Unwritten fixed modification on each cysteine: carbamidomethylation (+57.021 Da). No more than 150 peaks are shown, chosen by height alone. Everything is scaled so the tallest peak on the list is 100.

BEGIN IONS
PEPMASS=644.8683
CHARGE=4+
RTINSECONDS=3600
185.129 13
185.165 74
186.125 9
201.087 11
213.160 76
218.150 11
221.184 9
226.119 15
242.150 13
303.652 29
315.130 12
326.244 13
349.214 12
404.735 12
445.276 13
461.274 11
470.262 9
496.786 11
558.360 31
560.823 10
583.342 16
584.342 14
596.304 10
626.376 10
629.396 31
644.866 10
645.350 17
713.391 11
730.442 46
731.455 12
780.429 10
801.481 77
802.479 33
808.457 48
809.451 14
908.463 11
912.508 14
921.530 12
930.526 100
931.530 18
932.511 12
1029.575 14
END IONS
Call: VLLADAPQLAAGLAENVEATALNIAK 99%
PTMs: none
Theoretical neutral mass: 2575.4221 Da
Precursor error: +8.5 ppm
Intensity explained: 75%
Bonds covered: 13 of 25
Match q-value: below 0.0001
Precursor neutral mass: 2575.444 Da
Peak assignments: 185.129 = LA internal | 185.165 = a2 | 201.087 = AE internal | 213.160 = b2 | 218.150 = y2 | 226.119 = PQ internal | 242.150 = QL internal | 315.130 = AEN internal | 326.244 = b3 | 445.276 = y4 | 558.360 = y5 | 583.342 = b6 | 629.396 = y6 | 644.866 = parent^4+ | 730.442 = y7 | 801.481 = y8 | 802.479 = y8 isotope | 808.457 = b8 | 912.508 = y9-H2O | 921.530 = b9 | 930.526 = y9 | 931.530 = y9 isotope | 1029.575 = y10

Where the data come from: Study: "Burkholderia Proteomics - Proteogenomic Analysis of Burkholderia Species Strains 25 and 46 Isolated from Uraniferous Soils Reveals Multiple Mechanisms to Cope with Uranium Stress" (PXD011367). Source organism: Burkholderia sp. H5.7(2011). Cell pellets lysed in SDS buffer with freeze-thaw and bead beating; SDS-PAGE lanes cut into four sections, in-gel trypsin digestion; nanoLC C18 60 min gradient, Q Exactive HF data-dependent MS/MS; three technical replicates. Sample details: strain: SRS-46; genome: SAMN08567954; material: cells; treatment: uranyl nitrate; dose: 1000 µM uranium; time: 1 day; medium: 4 M medium with 0.04% yeast extract. Protease for the digest: trypsin.